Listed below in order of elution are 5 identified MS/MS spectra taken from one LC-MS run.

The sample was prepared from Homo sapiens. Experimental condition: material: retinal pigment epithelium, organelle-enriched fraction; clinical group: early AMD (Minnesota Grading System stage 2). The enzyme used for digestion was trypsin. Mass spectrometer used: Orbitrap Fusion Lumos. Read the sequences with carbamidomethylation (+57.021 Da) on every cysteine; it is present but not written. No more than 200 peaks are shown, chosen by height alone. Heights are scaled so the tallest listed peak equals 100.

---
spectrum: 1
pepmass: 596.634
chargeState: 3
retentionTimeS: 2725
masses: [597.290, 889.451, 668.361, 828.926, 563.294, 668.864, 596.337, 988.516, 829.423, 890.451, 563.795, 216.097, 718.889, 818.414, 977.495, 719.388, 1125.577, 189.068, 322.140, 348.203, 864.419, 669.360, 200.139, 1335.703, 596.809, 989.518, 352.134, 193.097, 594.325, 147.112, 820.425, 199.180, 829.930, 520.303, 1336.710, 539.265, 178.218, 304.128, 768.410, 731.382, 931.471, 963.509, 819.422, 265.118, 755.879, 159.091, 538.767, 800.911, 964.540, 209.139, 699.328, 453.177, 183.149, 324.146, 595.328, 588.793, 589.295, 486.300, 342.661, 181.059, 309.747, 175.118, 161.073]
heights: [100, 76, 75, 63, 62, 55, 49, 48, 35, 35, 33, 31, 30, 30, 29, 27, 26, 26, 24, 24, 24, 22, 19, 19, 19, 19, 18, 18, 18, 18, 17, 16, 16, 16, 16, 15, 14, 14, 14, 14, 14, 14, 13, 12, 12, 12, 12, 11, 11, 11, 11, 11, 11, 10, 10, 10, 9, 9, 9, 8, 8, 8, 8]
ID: MGYTPLHVASHYGNIK
Estimated confidence: 99%
Explained intensity: 64% | Observed mass: 1786.880 Da | Order taken from the database: P5-L6, Y12-I15
Matched peaks:
147.112: y1 +K
594.325: y5
731.382: y6 +H
818.414: y7 +S
889.451: y8 +A
988.516: y9 +V
1125.577: y10 +H
563.294: y10^2
1335.703: y12 +PL
668.361: y12^2
718.889: y13^2 +T
828.926: y15^2 +GY
189.068: b2 +MG
352.134: b3 +Y
453.177: b4 +T
820.425: y15-NH3^2
588.793: b11-H2O^2
161.073: a2
265.118: internal YT
304.128: internal GYT-H2O
322.140: internal GYT
348.203: internal PLH
563.795: y10^2 isotope
589.295: b11-H2O^2 isotope
595.328: y5 isotope
668.864: y12^2 isotope
669.360: y12^2 2nd isotope
719.388: y13^2 isotope
819.422: y7 isotope
829.423: y15^2 isotope
829.930: y15^2 2nd isotope
890.451: y8 isotope
989.518: y9 isotope
1336.710: y12 isotope

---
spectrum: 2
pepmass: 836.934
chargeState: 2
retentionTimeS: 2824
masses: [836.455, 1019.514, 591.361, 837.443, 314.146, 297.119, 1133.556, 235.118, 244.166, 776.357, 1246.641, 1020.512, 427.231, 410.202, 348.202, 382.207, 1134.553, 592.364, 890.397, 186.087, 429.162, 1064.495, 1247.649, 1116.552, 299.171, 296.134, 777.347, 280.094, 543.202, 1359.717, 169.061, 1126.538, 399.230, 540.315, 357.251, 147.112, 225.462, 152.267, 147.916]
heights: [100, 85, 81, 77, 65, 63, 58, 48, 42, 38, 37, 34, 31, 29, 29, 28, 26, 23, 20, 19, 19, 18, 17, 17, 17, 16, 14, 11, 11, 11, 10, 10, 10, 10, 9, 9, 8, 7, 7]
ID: QGQIINPSEDPHLPK
Estimated confidence: 99%
Explained intensity: 69% | Observed mass: 1671.853 Da | Order taken from the database: Q1-G2, P7-D10, P11-H12
Matched peaks:
147.112: y1 +K
244.166: y2 +P
357.251: y3 +L
591.361: y5 +PH
1019.514: y9
1133.556: y10 +N
1246.641: y11 +I
1359.717: y12 +I
186.087: b2 +QG
314.146: b3 +Q
427.231: b4 +I
540.315: b5 +I
169.061: b2-NH3
296.134: b3-H2O
297.119: b3-NH3
410.202: b4-NH3
1064.495: b10-H2O
235.118: internal PH
299.171: internal GQI
348.202: internal PHL
429.162: internal PSED
592.364: y5 isotope
1020.512: y9 isotope
1134.553: y10 isotope
1247.649: y11 isotope

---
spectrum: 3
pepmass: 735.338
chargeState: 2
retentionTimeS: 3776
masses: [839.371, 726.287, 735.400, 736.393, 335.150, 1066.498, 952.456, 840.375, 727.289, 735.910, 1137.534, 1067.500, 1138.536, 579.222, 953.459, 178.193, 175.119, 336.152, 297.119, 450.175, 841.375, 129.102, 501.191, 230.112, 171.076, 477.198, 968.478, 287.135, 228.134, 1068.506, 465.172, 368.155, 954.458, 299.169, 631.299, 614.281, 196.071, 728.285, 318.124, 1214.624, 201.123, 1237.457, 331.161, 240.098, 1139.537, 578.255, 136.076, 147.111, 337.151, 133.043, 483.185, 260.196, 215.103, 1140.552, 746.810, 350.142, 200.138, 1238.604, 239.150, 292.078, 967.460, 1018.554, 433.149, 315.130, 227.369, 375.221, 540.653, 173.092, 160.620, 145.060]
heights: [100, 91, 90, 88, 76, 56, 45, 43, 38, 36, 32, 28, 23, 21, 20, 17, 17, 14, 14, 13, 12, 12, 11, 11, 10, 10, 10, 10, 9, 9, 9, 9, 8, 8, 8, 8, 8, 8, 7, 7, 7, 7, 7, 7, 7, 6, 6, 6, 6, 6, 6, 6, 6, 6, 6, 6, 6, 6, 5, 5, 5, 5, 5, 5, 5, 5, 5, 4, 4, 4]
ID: GSSTANLIFEDCR
Estimated confidence: 99%
Explained intensity: 61% | Observed mass: 1468.661 Da | Order taken from the database: G1-S2, S3-T4
Matched peaks:
175.119: y1 +R
335.150: y2 +C
450.175: y3 +D
579.222: y4 +E
726.287: y5 +F
839.371: y6 +I
952.456: y7 +L
1066.498: y8 +N
1137.534: y9 +A
145.060: b2 +GS
631.299: b7
318.124: y2-NH3
433.149: y3-NH3
315.130: b4-H2O
501.191: b6-NH3
614.281: b7-NH3
173.092: internal TA
200.138: internal NL-CO
228.134: internal NL
287.135: internal TAN
299.169: internal ANL
133.043: imm. C(cam)
336.152: y2 isotope
727.289: y5 isotope
840.375: y6 isotope
841.375: y6 2nd isotope
953.459: y7 isotope
954.458: y7 2nd isotope
1067.500: y8 isotope
1068.506: y8 2nd isotope
1138.536: y9 isotope
1139.537: y9 2nd isotope

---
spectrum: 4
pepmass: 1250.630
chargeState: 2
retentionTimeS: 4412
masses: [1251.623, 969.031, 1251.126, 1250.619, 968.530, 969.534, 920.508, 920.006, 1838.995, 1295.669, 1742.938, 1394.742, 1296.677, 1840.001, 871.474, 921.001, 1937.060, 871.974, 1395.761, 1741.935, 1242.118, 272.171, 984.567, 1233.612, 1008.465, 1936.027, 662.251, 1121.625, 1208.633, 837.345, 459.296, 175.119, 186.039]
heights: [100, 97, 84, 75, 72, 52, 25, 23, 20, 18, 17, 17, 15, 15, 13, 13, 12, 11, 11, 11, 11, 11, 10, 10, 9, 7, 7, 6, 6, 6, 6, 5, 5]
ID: FCGAEPPPHLVSSHHELAVLFR
Estimated confidence: 90%
Explained intensity: 90% | Observed mass: 2499.245 Da | Order taken from the database: F1-E5, P8-L10, H15-F21
Matched peaks:
175.119: y1 +R
984.567: y8
1121.625: y9 +H
1208.633: y10 +S
1295.669: y11 +S
1394.742: y12 +V
1741.935: y15 +PHL
871.474: y15^2
1838.995: y16 +P
920.006: y16^2
1936.027: y17 +P
968.530: y17^2
662.251: b6
1242.118: prec-NH3^2
1250.619: prec^2
871.974: y15^2 isotope
920.508: y16^2 isotope
969.031: y17^2 isotope
969.534: y17^2 2nd isotope
1251.126: prec^2 isotope
1251.623: prec^2 2nd isotope
1296.677: y11 isotope
1742.938: y15 isotope
1840.001: y16 isotope

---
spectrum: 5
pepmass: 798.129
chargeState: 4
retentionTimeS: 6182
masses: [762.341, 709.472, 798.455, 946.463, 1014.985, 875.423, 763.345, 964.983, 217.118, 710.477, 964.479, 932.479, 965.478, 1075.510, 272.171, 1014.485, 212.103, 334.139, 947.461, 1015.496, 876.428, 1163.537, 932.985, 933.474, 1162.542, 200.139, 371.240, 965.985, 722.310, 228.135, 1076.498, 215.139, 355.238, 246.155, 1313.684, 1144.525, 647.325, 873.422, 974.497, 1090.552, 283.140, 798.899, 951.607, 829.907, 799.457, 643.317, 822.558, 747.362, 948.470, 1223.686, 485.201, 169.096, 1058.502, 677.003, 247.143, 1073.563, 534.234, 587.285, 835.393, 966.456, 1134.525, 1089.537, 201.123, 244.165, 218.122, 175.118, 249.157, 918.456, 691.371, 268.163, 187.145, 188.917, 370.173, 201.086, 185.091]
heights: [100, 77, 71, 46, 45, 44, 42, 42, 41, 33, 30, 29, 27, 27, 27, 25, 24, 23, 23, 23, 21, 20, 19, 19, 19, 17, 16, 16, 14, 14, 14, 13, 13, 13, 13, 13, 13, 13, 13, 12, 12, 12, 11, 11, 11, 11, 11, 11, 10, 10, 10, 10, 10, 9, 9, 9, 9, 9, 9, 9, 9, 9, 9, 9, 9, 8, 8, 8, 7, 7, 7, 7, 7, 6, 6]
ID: RDDFLDLAESPNASDTECSDEIPLKVPR
Estimated confidence: 99%
Explained intensity: 55% | Observed mass: 3188.487 Da | Order taken from the database: R1-F4, P11-A13, D15-E17, C18-D20, P23-K25
Matched peaks:
175.118: y1 +R
272.171: y2 +P
371.240: y3 +V
709.472: y6 +PLK
355.238: y6^2
822.558: y7 +I
951.607: y8 +E
1313.684: y11 +CSD
829.907: y14^2 +DTE
873.422: y15^2 +S
1014.485: y18^2 +PNA
534.234: b4
647.325: b5 +L
762.341: b6 +D
875.423: b7 +L
946.463: b8 +A
1075.510: b9 +E
1162.542: b10 +S
1144.525: b10-H2O
185.091: internal SP
201.086: internal AE
212.103: internal PN
283.140: internal PNA
370.173: internal SPNA
485.201: internal PNASD
710.477: y6 isotope
763.345: b6 isotope
876.428: b7 isotope
947.461: b8 isotope
948.470: b8 2nd isotope
1014.985: y18^2 isotope
1015.496: y18^2 2nd isotope
1163.537: b10 isotope